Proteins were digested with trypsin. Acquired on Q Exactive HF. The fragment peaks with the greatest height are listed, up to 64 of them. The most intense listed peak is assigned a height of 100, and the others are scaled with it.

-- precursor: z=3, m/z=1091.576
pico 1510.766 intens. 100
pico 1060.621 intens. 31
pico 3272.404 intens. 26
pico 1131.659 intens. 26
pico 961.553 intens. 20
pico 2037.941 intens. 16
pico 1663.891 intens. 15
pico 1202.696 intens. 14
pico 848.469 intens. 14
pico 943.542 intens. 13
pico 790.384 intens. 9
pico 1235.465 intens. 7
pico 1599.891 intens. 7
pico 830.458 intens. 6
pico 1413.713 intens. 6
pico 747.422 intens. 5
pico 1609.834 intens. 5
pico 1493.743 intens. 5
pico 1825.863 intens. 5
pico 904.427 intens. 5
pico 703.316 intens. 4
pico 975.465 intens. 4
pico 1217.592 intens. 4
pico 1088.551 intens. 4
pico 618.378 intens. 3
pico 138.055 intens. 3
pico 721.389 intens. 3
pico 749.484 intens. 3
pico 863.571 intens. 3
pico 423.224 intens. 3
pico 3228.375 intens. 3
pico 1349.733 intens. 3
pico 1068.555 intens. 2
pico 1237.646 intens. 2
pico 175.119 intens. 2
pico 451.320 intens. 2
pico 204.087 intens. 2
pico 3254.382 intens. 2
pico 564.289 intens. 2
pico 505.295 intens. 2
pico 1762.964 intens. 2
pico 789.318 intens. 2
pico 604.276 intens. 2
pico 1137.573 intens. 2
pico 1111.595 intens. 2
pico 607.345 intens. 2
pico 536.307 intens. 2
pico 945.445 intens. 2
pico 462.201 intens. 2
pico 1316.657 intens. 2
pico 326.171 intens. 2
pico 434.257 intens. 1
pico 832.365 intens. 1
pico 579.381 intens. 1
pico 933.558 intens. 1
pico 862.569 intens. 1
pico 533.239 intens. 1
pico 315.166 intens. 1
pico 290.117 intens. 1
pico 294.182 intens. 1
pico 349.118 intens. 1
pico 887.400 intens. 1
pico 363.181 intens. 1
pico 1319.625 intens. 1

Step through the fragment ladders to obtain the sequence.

Precursor (3+) at m/z 1091.576: neutral mass 3271.706 Da.

y ladder (C-terminus first), start = water + proton (19.018):
y1 175.119: +156.101 = R
y? 564.289: +389.170 = a gap that this step does not resolve
y? 790.384: +226.095 = a gap, perhaps E + P
y? 904.427: +114.043 = N
y? 975.465: +71.038 = A
y? 1088.551: +113.086 = L/I
y? 1217.592: +129.041 = E
y? 1316.657: +99.065 = V
y? 1413.713: +97.056 = P
y? 1510.766: +97.053 = P
y? 1609.834: +99.068 = V
Last y ion to MH+: 1662.88 = a gap that this step does not resolve

The b series is read from the N-terminus and starts from a proton (1.007):
b1 434.257: +433.250 = E with the terminal +304.21
b2 505.295: +71.038 = A
b3 618.378: +113.083 = L/I
b4 747.422: +129.044 = E
b5 848.469: +101.047 = T
b6 961.553: +113.084 = L/I
b7 1060.621: +99.068 = V
b8 1131.659: +71.038 = A
b9 1202.696: +71.037 = A
b10 1349.733: +147.037 = M(+15.99)
b? 1663.891: +314.158 = a gap that this step does not resolve
b? 1762.964: +99.073 = V

Reading, N- to C-terminus: [+304.2071]-EALETLVAAM[+15.9949][gap 314.158]VPPVELAN[gap 226.095][gap 389.170]R (unresolved stretches are given as masses). L is written for L/I.

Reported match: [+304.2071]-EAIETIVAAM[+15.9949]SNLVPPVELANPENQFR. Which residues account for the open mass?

SNL weighs 314.159, for the gap of 314.158.
PE weighs 226.095, for the gap of 226.095.
NQF weighs 389.170, for the gap of 389.170.
Peptide mass: 3271.708 Da (calculated).

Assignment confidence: 99%
Annotated peaks: 1510.77 is y13, 1060.62 is b7, 1131.66 is b8, 961.55 is b6, 1663.89 is b13, 1202.70 is b9, 848.47 is b5, 943.54 is b6-18, 790.38 is y6, 1599.89 is b13-64, 830.46 is b5-18, 1413.71 is y12, 747.42 is b4, 1609.83 is y14, 1493.74 is y13-17, 904.43 is y7, 975.47 is y8, 1217.59 is y10, 1088.55 is y9, 618.38 is b3, 423.22 is internal-PPVE, 1349.73 is b10, 175.12 is y1, 564.29 is y4, 505.30 is b2, 1762.96 is b14, 607.35 is internal-PPVELA, 536.31 is internal-PPVEL, 462.20 is internal-M[+15.9949]SNL, 1316.66 is y11, 326.17 is internal-PVE, 434.26 is b1, 933.56 is a6, 315.17 is internal-SNL, 290.12 is internal-AAM[+15.9949], 294.18 is internal-VPP, 349.12 is internal-M[+15.9949]SN, 887.40 is y7-17